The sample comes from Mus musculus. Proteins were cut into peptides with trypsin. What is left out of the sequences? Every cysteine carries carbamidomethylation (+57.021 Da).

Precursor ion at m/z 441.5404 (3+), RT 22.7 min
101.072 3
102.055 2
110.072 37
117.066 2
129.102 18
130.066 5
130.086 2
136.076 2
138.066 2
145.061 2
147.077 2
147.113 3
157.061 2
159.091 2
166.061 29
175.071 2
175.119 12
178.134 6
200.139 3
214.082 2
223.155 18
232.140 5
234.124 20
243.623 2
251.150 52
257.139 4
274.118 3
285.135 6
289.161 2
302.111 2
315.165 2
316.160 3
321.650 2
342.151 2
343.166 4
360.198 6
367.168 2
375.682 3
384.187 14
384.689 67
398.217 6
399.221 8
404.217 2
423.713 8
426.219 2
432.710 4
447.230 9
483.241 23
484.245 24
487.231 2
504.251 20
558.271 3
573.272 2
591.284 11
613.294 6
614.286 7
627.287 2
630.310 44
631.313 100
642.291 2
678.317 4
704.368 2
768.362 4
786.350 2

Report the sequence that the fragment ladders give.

The neutral mass calculated from the precursor m/z 441.5404 and charge 3+ is 1321.599 Da.

Here is the y series, read from the C-terminus and starting from water plus a proton (19.018):
y1 175.119: +156.101 = R
y2 232.140: +57.021 = G
y3 360.198: +128.058 = Q
y4 447.230: +87.032 = S
y5 504.251: +57.021 = G
y6 591.284: +87.033 = S
y7 678.317: +87.033 = S
How far from the last y ion to MH+? 644.29 = an open gap

b ladder from the N-terminus, baseline proton = 1.007:
b2 200.139: +199.132 = a gap that fits A + K (order open)
b3 315.165: +115.026 = D
b5 558.271: +243.106 = a gap that fits D + K, or G + W (order open)

Between the cleavages of b 558.271 and y 678.317, by the precursor mass: 87.03 = S

Together the steps give [gap 199.132]D[gap 243.106]SSSGSQGR, with each open stretch written as its mass.

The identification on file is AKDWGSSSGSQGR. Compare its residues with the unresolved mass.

AK accounts for the 199.132 gap (calc. 199.132).
WG accounts for the 243.106 gap (calc. 243.101).
Peptide mass: 1321.601 Da (calculated).

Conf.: 0.99
Fragment matches: immonium Q at 101.072, immonium W at 159.091, y_1 at 175.119, b_2 at 200.139, y_2 at 232.140, y_5-H2O²⁺ at 243.623, b_3 at 315.165, y_3 at 360.198, y_4 at 447.230, y_5 at 504.251, b_5 at 558.271, y_6-H2O at 573.272, y_6 at 591.284, b_6-H2O at 627.287, y_7 at 678.317
Another precursor seems to contribute: LHFGHNR, 2+, precursor 440.73. Ions: b_2 at 251.150, y_2 at 289.161, b_3 at 398.217, y_3 at 426.219, y_4 at 483.241, y_5 at 630.310